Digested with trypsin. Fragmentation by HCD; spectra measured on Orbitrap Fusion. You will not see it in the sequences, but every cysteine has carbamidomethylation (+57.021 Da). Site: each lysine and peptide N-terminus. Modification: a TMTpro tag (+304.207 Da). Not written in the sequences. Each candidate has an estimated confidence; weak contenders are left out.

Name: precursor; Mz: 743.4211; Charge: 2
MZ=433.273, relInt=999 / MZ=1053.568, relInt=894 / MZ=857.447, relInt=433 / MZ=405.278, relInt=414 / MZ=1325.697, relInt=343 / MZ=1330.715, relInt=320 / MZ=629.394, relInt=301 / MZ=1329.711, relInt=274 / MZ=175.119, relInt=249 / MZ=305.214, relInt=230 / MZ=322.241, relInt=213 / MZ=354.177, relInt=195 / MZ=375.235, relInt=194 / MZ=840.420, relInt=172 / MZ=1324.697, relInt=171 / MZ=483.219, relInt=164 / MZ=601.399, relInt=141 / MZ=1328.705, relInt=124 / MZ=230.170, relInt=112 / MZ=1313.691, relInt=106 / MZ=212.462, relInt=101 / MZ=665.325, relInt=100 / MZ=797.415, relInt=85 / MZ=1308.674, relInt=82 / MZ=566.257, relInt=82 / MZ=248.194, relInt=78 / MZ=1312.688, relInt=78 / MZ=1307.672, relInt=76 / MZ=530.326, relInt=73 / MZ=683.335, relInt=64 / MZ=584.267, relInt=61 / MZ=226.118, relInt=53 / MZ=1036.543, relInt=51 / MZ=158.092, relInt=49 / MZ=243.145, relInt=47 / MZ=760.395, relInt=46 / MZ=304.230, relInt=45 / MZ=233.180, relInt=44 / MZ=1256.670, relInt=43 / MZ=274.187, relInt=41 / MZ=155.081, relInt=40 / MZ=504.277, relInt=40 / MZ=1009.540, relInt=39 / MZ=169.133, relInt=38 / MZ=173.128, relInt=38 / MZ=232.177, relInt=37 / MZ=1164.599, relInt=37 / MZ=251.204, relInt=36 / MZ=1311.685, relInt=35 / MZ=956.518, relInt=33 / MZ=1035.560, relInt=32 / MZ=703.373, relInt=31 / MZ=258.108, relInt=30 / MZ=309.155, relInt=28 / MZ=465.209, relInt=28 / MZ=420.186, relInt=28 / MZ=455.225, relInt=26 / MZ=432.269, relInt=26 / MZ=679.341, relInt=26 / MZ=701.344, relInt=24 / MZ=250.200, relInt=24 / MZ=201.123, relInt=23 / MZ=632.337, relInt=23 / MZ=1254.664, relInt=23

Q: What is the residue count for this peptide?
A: 11 residues long.

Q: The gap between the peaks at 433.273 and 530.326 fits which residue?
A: The residue matching the gap of 97.053 is proline (P), residue mass 97.053.

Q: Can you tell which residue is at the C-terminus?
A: The residue is arginine (R).

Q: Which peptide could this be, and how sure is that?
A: QPVPGAQETVR
P(correct): 99%
Next best: none

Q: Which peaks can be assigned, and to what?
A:
175.119,y1
274.187,y2
375.235,y3
504.277,y4
632.337,y5
703.373,y6
760.395,y7
857.447,y8
956.518,y9
1053.568,y10
433.273,b1
530.326,b2
629.394,b3
158.092,y1-17
840.420,y8-17
1035.560,y10-18
1036.543,y10-17
405.278,a1
601.399,a3
155.081,int. PG
173.128,int. TV-28
201.123,int. TV
226.118,int. PGA
258.108,int. QE
354.177,int. PGAQ
483.219,int. PGAQE
584.267,int. PGAQET
305.214,intact tag

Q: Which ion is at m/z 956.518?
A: That peak, m/z 956.518, is y9: the last 9 residues (VPGAQETVR), charge 1+.

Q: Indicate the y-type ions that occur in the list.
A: y1, y2, y3, y4, y5, y6, y7, y8, y9 and y10.

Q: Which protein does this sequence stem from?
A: Palmitoyl thioesterase CPT1C (Cpt1c, F1LN46), residues 174 to 184.